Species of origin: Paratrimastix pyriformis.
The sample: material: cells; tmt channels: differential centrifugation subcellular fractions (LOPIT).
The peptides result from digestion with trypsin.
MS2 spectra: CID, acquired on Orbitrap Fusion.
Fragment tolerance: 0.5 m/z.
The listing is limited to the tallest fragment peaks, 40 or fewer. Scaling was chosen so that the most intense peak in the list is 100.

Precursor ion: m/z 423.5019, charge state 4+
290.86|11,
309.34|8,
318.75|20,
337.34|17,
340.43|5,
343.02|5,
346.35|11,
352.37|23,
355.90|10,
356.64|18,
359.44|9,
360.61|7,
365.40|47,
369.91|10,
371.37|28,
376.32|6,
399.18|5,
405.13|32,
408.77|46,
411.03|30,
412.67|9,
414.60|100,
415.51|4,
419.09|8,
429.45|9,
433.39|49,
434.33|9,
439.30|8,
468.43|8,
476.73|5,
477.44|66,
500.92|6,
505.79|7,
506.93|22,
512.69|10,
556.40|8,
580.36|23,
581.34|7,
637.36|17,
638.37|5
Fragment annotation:
- y3^2+, 290.86
- y5^2+, 369.91
- y1, 376.32
- b4^2+, 408.77
- prec-H2O^4+, 419.09
- y2, 433.39
- y2 13C, 434.33
- b5^2+, 477.44
- b7^2+, 556.40
- y3, 580.36
- y3 13C, 581.34
- y4, 637.36
- y4 13C, 638.37
Best match: [+229.1629]-K[+229.1629]GGN[+0.9840]HTGFGK[+229.1629] 0.95
Mods: a TMT 6/10/11-plex tag on the N-terminus, a TMT 6/10/11-plex tag on K1, deamidation on N4 and a TMT 6/10/11-plex tag on K10
Theoretical neutral mass: 1689.9771 Da
Intensity explained: 36%
Protein match: Ribosomal protein L19 (PAPYR_10548, A0ABQ8U7J0)
Protein's organism: Paratrimastix pyriformis
Residues the ladder does not order: K1-N4